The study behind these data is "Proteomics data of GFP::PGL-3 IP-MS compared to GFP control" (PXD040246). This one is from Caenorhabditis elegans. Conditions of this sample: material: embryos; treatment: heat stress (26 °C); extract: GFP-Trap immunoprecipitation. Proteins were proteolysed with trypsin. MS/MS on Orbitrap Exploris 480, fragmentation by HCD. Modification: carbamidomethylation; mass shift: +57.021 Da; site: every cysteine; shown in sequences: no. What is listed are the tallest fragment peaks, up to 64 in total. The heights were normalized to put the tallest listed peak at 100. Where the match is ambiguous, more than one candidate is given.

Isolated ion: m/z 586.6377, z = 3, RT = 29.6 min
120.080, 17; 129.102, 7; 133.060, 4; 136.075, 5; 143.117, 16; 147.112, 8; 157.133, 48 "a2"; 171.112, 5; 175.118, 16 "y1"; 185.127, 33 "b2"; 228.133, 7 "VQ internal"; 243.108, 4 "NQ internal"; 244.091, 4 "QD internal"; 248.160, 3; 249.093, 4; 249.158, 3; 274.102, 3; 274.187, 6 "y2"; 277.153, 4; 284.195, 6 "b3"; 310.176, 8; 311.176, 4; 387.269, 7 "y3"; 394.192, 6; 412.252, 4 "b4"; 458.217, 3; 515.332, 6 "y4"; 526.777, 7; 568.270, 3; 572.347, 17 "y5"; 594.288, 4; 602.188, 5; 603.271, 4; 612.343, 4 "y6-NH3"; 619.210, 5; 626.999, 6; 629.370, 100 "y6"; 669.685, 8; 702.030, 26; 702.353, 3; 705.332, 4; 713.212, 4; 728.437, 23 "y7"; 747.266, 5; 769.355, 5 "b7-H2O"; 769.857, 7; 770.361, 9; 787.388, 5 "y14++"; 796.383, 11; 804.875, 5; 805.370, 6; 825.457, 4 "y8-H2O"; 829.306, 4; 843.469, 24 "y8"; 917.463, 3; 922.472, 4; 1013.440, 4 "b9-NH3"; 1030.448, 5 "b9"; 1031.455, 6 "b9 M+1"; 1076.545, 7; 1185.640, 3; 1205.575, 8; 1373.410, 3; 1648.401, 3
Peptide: AIVQM(+15.99)NNQDVGGQLVR (0.99)
Molecular formula: C72H124N24O25S
Calculated mass: 1756.8890 Da
Intensity explained: 57%
Backbone bonds with an ion: 11 of 15
Source protein: Cytotoxic granule-associated RNA binding protein tiar-1 (tiar-1, Q95QV8)
Location: 291-306
Species: Caenorhabditis elegans
Order not shown by the fragments: A1-I2, M5-Q8